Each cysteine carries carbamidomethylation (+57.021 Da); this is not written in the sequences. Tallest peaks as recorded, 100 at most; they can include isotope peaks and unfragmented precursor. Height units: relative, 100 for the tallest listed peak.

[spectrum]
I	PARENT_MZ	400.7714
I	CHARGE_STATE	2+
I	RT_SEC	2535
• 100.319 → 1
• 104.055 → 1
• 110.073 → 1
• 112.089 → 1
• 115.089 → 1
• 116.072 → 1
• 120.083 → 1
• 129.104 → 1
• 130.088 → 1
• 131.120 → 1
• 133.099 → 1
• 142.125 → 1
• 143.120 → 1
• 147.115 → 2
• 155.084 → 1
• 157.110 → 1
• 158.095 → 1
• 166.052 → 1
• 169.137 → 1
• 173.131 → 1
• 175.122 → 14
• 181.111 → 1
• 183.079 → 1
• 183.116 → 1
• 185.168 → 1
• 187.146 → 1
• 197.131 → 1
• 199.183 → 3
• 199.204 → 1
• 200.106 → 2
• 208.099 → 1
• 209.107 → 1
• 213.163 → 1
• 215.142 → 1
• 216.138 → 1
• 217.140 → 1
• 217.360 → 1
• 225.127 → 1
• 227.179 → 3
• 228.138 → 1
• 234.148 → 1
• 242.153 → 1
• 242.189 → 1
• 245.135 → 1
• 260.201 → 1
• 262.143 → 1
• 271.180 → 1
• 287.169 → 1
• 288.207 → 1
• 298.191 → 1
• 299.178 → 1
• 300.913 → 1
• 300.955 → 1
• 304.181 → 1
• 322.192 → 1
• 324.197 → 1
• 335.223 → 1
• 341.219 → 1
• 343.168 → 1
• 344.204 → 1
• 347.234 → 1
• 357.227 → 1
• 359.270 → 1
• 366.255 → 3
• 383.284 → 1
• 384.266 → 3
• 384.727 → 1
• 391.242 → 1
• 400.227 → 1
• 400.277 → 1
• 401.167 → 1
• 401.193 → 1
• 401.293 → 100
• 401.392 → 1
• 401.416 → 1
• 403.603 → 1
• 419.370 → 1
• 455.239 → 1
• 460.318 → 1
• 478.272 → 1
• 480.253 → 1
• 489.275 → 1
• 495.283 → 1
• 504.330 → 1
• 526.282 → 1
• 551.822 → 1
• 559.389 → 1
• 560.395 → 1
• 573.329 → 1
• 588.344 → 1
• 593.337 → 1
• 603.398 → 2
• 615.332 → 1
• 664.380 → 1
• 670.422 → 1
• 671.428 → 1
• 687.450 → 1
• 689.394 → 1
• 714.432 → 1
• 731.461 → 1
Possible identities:
  LQVLLSK - probable, 90%
Matched intensity: 6%
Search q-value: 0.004
Fragment annotation: 129.104: y(1)-H2O, 130.088: y(1)-NH3, 147.115: y(1), 216.138: y(2)-H2O, 225.127: b(2)-NH3, 234.148: y(2), 242.153: b(2), 324.197: b(3)-NH3, 335.223: y(6)-H2O++, 341.219: b(3), 347.234: y(3), 460.318: y(4), 559.389: y(5), 560.395: y(5) M+1, 670.422: y(6)-NH3, 671.428: y(6)-NH3 M+1, 687.450: y(6)
Looks chimeric with: AQVLMLK (2+, m/z 401.75): 200.106: b(2), 260.201: y(2), 391.242: y(3), 504.330: y(4), 603.398: y(5), 731.461: y(6)

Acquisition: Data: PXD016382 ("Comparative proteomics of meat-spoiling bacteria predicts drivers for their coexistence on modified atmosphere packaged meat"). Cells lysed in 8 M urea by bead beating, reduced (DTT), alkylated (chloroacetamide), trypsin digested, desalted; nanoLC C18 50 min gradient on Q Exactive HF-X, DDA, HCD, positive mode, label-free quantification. The sample: material: bacterial cells; medium: meat simulation medium; time: exponential growth phase. Proteins were cut into peptides with trypsin. Instrument used: Q Exactive HF-X. Fragmentation used: HCD.